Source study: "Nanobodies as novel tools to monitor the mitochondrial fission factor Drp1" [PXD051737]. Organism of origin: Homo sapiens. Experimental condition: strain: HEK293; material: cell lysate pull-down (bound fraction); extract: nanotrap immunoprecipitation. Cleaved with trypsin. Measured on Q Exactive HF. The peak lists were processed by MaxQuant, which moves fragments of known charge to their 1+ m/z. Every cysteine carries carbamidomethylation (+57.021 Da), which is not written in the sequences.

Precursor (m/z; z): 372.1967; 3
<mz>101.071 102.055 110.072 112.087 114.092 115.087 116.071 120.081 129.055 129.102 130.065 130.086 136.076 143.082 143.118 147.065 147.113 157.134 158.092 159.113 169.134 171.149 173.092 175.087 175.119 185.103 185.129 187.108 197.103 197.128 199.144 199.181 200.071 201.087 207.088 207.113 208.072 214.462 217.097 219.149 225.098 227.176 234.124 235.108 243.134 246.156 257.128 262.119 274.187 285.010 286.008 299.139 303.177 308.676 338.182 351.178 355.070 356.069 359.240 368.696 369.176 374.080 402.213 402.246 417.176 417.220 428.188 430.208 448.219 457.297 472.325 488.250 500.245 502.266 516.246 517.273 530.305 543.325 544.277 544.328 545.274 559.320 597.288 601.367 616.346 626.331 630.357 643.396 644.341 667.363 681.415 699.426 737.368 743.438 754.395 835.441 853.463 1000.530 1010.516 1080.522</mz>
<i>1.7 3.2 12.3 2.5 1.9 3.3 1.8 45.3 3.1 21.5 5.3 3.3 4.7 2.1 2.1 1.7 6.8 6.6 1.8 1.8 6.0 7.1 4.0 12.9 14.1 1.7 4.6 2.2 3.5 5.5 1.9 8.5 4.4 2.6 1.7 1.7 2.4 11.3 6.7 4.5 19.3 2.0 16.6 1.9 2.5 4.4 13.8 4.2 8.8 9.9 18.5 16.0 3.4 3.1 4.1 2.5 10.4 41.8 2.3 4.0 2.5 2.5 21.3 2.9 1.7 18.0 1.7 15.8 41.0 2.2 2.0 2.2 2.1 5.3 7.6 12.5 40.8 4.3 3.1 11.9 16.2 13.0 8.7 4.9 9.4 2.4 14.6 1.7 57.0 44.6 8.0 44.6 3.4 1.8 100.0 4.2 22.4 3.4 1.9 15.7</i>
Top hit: NFVSHLNQR
Reliability: 0.99
Also possible: nothing close
Calculated mass: 1113.5679 Da | Error: +0.3 ppm | Matched intensity: 40% | Backbone bonds with an ion: 8 of 8 | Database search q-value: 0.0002 | Taxon: Homo sapiens | Measured neutral mass: 1113.568 Da
Fragment ions: [(175.119, "y1 +R"), (303.177, "y2 +Q"), (417.220, "y3 +N"), (530.305, "y4 +L"), (667.363, "y5 +H"), (754.395, "y6 +S"), (853.463, "y7 +V"), (1000.530, "y8 +F"), (262.119, "b2 +NF"), (448.219, "b4 +VS"), (158.092, "y1-NH3"), (737.368, "y6-NH3"), (368.696, "y6-H2O²⁺"), (430.208, "b4-H2O"), (234.124, "a2"), (338.182, "internal SHL"), (101.071, "imm(Q)"), (110.072, "imm(H)"), (112.087, "imm(R-NH3)"), (120.081, "imm(F)")]